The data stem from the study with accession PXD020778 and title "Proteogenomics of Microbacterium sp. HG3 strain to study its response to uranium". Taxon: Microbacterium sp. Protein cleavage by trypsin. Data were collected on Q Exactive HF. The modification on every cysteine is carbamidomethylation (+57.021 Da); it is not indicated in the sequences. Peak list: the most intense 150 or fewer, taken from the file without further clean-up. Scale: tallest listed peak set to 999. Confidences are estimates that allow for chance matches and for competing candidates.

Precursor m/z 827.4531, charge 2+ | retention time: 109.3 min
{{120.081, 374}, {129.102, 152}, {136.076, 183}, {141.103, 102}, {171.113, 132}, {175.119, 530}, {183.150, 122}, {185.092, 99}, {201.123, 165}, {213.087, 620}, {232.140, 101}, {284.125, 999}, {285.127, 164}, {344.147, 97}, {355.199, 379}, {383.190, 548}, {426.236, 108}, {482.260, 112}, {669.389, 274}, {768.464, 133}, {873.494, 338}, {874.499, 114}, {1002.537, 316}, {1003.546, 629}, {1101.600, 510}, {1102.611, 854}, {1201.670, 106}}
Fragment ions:
  171.113 b2
  175.119 y1
  232.140 y2
  284.125 internal APD
  285.127 internal APD M+1
  355.199 a4
  383.190 b4
  482.260 internal PDAVV
  873.494 y8
  874.499 y8 M+1
  1002.537 y9
  1101.600 y10
Top candidate: VAPDAVVEASWALLGR
Confidence: 0.90
PTMs: none | Precursor error: +1.8 ppm | Share of listed intensity explained: 51% | Backbone bonds with an ion: 7 of 15 | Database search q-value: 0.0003 | Measured neutral mass: 1652.892 Da | Stretches of unproven order: V1-A2, P3-D4, A5-V6, A9-L14